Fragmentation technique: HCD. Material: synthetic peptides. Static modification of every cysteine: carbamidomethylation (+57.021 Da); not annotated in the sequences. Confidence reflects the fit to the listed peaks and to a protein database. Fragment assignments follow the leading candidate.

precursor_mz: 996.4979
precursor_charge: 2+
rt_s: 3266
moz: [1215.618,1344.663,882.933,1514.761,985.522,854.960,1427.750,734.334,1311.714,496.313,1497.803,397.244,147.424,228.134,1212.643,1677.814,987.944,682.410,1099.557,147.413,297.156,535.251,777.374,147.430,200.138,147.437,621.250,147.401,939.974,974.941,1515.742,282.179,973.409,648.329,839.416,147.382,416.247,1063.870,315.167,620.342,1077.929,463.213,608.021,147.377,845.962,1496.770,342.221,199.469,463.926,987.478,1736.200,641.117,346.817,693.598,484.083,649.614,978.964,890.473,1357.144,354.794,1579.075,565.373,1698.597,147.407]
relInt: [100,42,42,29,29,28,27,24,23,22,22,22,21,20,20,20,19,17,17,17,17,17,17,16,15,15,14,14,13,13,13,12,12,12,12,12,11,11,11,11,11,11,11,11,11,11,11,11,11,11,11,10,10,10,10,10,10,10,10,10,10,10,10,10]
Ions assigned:
- y11, 1215.618
- y12 +E, 1344.663
- y14 +GI, 1514.761
- y15 +Y, 1677.814
- y15(2+), 839.416
- y16(2+) +S, 882.933
- b2 +NI, 228.134
- b3 +S, 315.167
- b5 +YG, 535.251
- b6 +I, 648.329
- b7 +E, 777.374
- y14-H2O, 1496.770
- b3-H2O, 297.156
- a2, 200.138
- a6, 620.342
- parent-H2O(2+), 987.478
Possible peptides:
1. NISYGIEPMEAVSGFIHK	high, 90%
Modifications: none; Elemental formula: C90H138N22O27S; Monoisotopic mass: 1990.9822 Da; Precursor error: -0.5 ppm; Explained intensity: 36%; Order not shown by the fragments: N1-I2, P8-K18